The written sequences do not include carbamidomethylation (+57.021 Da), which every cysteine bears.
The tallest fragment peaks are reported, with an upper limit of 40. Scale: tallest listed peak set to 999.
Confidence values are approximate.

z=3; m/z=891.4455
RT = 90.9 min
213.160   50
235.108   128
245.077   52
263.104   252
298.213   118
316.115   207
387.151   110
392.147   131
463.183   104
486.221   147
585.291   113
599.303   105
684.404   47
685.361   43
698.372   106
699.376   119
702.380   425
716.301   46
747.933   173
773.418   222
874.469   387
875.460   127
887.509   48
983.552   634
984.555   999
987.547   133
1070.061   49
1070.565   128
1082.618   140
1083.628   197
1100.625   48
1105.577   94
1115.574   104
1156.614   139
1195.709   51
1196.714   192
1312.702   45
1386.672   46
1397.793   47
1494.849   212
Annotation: 702.380 [y6], 773.418 [y7 +A], 874.469 [y8 +T], 987.547 [y9 +L], 1100.625 [y10 +L], 1397.793 [y13 +PLS], 1494.849 [y14 +P], 747.933 [y14++], 1070.061 [y19++], 1105.577 [y20++ +A], 263.104 [b2 +FD], 392.147 [b3 +E], 463.183 [b4 +A], 685.361 [y6-NH3], 1082.618 [y10-H2O], 235.108 [a2], 316.115 [internal DEA], 387.151 [internal DEAA]
Candidates, best first:
- FDEAASQYEHPPLSLLTAPTTVER - 90%
Chemical formula: C119H182N30O40; Share of listed intensity explained: 45%; Backbone bonds with an ion: 11 of 23; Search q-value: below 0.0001; Source protein: DNA translocase FtsK (Pden_2673, A1B5G6); Organism: Paracoccus denitrificans
Likely interfering peptide: VAAEDVLVPGEDVVIVR/2 at m/z 890.50, with 486.221 [b5], 585.291 [b6], 698.372 [b7], 983.552 [y9], 1195.709 [y11]

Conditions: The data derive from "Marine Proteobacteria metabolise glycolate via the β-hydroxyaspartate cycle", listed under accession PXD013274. The sample was obtained from Paracoccus denitrificans PD1222. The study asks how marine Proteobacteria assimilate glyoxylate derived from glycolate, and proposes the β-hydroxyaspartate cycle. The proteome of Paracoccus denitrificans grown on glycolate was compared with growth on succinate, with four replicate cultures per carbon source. Conditions of this sample: strain: PD1222; material: cells; time: mid-exponential phase; extract: SDS lysate, tryptic peptides (SP3). The digest was prepared with trypsin. MS used: Q Exactive.